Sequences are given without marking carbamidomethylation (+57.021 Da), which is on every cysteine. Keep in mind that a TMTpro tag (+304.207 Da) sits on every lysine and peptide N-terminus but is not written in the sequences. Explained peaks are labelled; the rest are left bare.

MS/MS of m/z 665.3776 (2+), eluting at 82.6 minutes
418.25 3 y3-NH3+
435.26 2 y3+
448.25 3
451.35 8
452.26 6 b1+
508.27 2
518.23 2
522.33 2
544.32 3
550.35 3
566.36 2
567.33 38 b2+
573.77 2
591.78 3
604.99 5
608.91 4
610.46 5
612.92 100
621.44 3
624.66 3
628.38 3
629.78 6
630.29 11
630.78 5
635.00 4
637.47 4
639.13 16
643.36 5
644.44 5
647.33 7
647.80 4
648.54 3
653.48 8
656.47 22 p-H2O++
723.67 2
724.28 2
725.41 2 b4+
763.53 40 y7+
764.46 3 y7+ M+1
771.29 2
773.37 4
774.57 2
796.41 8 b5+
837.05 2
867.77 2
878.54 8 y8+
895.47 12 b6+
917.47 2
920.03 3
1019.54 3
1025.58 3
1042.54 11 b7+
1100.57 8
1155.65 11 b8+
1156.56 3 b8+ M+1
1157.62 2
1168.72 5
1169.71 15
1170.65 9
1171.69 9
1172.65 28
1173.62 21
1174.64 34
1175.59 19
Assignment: FDGTAVFLR
Probability: 99%
Mods: only the fixed ones | Explained intensity: 30% | Cleavages seen: 7 of 8 | Source protein: WD40 domain protein beta Propeller (KY5_5701, A0A291QG87) | Location: 183-191 | Protein's organism: Streptomyces formicae | Neutral mass: 1328.741 Da

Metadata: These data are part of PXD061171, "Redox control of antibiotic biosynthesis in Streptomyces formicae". The sample was taken from Streptomyces formicae. Proteins were proteolysed with trypsin. Precursors were fragmented using CID; instrument: Orbitrap Eclipse. Fragments were measured at unit resolution, so match them within 0.5 m/z.